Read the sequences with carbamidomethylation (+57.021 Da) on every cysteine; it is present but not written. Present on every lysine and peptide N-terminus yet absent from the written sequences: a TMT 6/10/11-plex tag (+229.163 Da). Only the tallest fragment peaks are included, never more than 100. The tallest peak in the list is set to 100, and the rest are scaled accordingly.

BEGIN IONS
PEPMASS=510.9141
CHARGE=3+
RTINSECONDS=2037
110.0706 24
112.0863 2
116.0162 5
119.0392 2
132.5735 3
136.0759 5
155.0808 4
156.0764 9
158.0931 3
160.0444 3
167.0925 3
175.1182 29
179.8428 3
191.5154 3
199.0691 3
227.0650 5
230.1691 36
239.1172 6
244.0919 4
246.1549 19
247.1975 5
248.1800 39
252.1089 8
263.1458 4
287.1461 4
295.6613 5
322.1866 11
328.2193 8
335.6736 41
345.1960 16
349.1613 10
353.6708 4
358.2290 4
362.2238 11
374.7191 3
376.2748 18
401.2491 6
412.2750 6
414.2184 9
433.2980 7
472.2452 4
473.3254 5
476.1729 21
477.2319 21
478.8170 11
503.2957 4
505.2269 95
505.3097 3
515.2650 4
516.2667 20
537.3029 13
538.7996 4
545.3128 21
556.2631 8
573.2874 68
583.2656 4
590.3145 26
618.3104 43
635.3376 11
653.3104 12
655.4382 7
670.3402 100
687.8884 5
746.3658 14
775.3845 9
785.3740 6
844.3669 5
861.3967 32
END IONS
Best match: DCLQDPGGHFR (high)
Calculated mass: 1529.7248 Da; Error: -2.8 ppm; Intensity explained: 66%; Bonds covered: 9 of 10; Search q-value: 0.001
Peak identities:
670.3402  y6+
505.2269  b2+
573.2874  y5+
618.3104  b3+
335.6736  y6++
230.1691  intact tag
861.3967  b5+
175.1182  y1+
590.3145  a3+
110.0706  Imm-H
477.2319  a2+
516.2667  y4+
345.1960  b1+
746.3658  b4+
653.3104  y6-NH3+
322.1866  y2+
349.1613  internal PGGH
252.1089  internal GGH
556.2631  y5-NH3+
785.3740  y7+
844.3669  b5-NH3+
287.1461  y5++
244.0919  internal QD
155.0808  internal PG
158.0931  y1-NH3+
112.0863  Imm-R-NH3

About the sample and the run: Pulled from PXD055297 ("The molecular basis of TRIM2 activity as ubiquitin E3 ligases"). Species in the dataset: Homo sapiens and Mus musculus. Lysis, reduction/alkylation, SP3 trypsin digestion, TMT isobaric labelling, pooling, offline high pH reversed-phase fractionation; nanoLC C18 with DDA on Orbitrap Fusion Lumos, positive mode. Conditions of this sample: method: TMT isobaric labelling, high pH reversed-phase fractionation, nanoLC-MS/MS DDA; fraction: fraction 7. Digested with trypsin. Fragmentation mode: HCD.